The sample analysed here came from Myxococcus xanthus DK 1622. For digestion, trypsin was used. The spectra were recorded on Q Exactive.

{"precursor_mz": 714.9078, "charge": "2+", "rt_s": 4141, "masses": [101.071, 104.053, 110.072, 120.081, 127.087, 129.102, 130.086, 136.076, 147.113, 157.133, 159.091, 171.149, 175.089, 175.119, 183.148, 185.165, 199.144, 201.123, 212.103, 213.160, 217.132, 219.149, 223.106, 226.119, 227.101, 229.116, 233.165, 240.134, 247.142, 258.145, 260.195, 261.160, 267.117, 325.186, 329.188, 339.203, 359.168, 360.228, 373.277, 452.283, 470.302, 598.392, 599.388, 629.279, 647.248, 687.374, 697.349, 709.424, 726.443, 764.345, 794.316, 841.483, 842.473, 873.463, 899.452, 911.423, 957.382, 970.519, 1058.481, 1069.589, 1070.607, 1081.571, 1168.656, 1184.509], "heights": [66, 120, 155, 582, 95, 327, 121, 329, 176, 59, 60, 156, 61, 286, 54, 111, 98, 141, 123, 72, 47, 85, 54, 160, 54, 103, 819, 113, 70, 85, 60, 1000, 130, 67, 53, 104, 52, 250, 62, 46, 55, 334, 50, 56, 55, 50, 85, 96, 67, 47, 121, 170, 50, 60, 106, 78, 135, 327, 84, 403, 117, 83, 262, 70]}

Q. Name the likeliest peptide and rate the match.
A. IFVVEDQPQLLK
Estimated confidence: 0.99

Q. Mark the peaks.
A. b2 261.16, a2 233.17, immonium F 120.08, y9 1069.59, y5 598.39, y1-H2O 129.10, y8 970.52, y10 1168.66, b3 360.23, y1 147.11, y7 841.48, int QP 226.12, int VV-CO 171.15, int VE-CO 201.12, y1-NH3 130.09, int PQL 339.20, int VE 229.12, int VV 199.14, y6-NH3 709.42, int FV-CO 219.15, int FV 247.14, y6 726.44, immonium Q 101.07, y3 373.28, y2 260.20, int PQLL 452.28

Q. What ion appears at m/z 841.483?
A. That's y7 at m/z 841.483, in other words the last 7 residues (DQPQLLK), charge 1+.

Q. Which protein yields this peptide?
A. DNA-binding response regulator, LuxR family (MXAN_3711, Q1D626), residues 8 to 19.